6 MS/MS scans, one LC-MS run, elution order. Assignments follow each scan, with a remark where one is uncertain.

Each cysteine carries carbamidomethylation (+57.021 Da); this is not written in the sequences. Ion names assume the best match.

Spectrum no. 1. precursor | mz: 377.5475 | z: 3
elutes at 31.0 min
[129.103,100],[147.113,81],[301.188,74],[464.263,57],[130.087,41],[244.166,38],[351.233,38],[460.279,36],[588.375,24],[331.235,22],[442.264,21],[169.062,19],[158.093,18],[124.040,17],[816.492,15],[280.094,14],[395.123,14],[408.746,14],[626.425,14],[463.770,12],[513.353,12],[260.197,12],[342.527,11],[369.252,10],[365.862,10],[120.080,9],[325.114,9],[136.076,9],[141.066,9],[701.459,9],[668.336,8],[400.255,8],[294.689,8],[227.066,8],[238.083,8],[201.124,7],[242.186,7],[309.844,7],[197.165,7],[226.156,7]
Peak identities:
147.113	y1
260.197	y2
331.235	y3
460.279	y4
588.375	y5
294.689	y5(2+)
701.459	y6
351.233	y6(2+)
816.492	y7
408.746	y7(2+)
129.103	y1-18
130.087	y1-17
242.186	y2-18
442.264	y4-18
463.770	y8-18(2+)
464.263	y8-17(2+)
169.062	b2-17
158.093	a2
Peptide call: NAQDLKEAIK picked at isotope +1 [confident, 99%]
Mods: none

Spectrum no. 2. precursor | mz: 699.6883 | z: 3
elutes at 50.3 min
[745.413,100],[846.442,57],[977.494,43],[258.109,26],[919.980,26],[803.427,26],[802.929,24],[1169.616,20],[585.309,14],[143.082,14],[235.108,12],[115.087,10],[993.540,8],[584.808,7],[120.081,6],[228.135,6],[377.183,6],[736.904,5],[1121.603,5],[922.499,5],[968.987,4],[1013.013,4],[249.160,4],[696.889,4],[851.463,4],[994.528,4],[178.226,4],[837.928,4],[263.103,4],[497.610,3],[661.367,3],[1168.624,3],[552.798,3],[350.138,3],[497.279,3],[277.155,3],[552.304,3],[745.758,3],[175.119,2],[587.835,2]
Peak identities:
175.119	y1
587.835	y10(2+)
661.367	y11(2+)
696.889	y12(2+)
745.413	y13(2+)
802.929	y14(2+)
846.442	y15(2+)
919.980	y16(2+)
977.494	y17(2+)
1013.013	y18(2+)
143.082	b2
258.109	b3
736.904	y13-17(2+)
837.928	y15-17(2+)
968.987	y17-17(2+)
115.087	a2
235.108	internal-FS
263.103	internal-DF
350.138	internal-DFS
120.081	imm(F)
803.427	y14(2+) 13C
Peptide call: AADFSDPAFLAHTNRHVAR picked at isotope +1 [confident, 99%]
Mods: none

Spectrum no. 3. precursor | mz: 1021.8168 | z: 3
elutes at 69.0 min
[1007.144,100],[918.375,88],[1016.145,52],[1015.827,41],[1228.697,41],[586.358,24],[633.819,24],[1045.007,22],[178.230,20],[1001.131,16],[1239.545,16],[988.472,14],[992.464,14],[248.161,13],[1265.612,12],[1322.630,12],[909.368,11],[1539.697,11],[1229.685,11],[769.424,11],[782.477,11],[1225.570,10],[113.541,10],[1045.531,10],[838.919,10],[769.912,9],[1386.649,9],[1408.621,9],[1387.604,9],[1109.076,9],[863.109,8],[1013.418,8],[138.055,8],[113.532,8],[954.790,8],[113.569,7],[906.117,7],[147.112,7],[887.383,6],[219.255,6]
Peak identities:
147.112	y1
248.161	y2
586.358	y5
782.477	y7
1228.697	y11
838.919	y15(2+)
1045.007	y19(2+)
1109.076	y20(2+)
954.790	y25(3+)
1387.604	b12
918.375	b16(2+)
1239.545	b22(2+)
1408.621	b25(2+)
909.368	b16-18(2+)
1015.827	precursor-18(3+)
1016.145	precursor-17(3+)
Peptide call: SNCDQLEKPSVETPPDPTFTPVPIQTK with a calcium ion in place of two protons (+37.947 Da) (unlocalised) [possible, 40%] or something unlisted [possible, 60%]

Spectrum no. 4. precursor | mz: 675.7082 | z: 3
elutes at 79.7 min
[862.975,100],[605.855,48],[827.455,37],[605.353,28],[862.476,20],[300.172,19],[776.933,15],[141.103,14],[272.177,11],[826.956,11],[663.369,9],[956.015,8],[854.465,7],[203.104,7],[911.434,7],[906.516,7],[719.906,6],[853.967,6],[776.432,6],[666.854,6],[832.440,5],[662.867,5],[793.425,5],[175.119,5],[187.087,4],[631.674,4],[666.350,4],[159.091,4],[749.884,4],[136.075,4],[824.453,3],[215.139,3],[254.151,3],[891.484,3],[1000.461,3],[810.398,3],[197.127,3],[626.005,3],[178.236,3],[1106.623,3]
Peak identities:
175.119	y1
605.353	y10(2+)
662.867	y11(2+)
776.432	y13(2+)
826.956	y14(2+)
862.476	y15(2+)
300.172	b2
853.967	y15-17(2+)
272.177	a2
159.091	imm(W)
605.855	y10(2+) 13C
663.369	y11(2+) 13C
776.933	y13(2+) 13C
827.455	y14(2+) 13C
854.465	y15-17(2+) 13C
862.975	y15(2+) 13C
Peptide call: LWATNLDPELVRPTLER picked at isotope +2 [probable, 90%]
Mods: none

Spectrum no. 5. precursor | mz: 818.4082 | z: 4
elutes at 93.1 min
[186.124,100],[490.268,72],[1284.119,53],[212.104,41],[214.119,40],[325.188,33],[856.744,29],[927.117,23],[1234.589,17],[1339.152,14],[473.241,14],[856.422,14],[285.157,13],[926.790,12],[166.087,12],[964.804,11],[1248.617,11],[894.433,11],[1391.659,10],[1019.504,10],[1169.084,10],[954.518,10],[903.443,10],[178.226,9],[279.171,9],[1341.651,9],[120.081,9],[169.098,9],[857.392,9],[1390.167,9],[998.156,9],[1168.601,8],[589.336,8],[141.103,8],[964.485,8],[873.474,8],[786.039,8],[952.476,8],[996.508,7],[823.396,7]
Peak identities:
166.087	y1
279.171	y2
490.268	y4
589.336	y5
1019.504	y26(3+)
214.119	b2
285.157	b3
894.433	b23(3+)
473.241	y4-17
186.124	a2
212.104	internal-PN
325.188	internal-PNL
120.081	imm(F)
Peptide call: NVACWFVHNN(deam)GQGLIDGIHRDYIVPNLF picked at isotope +1 [likely, 65%] or NVACWFVHN(deam)NGQGLIDGIHRDYIVPNLF picked at isotope +1 [unlikely, 15%] or NVACWFVHNNGQGLIDGIHRDYIVPNLF picked at isotope +2 [unlikely, 5%] or something unlisted [unlikely, 15%]
Either deamidation, or the instrument picked a heavier isotope.

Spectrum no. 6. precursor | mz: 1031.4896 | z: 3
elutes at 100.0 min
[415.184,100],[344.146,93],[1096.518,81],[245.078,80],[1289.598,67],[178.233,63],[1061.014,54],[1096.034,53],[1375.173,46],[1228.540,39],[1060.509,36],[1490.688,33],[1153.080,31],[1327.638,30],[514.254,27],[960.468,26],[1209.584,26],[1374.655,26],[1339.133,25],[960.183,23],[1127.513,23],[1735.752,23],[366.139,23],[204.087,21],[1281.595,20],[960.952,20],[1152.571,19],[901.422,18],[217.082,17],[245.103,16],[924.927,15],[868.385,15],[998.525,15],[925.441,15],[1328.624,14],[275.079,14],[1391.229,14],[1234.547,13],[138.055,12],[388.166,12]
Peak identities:
1127.513	y9
1228.540	y10
1327.638	y11
1490.688	y12
1735.752	y14
868.385	y14(2+)
924.927	y15(2+)
1060.509	y18(2+)
1096.034	y19(2+)
1152.571	y20(2+)
1209.584	y21(2+)
1289.598	y22(2+)
1339.133	y23(2+)
1374.655	y24(2+)
245.078	b2
344.146	b3
415.184	b4
514.254	b5
901.422	b8
217.082	a2
388.166	internal-CNL
1061.014	y18(2+) 13C
1153.080	y20(2+) 13C
Peptide call: DEVAVCNLASLALNMYVTSEHTYDFTK picked at isotope +1 [confident, 99%]
Mods: only the fixed ones

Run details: Cleavage enzyme: trypsin. The spectra come from Orbitrap Fusion Lumos, and fragmentation was by HCD.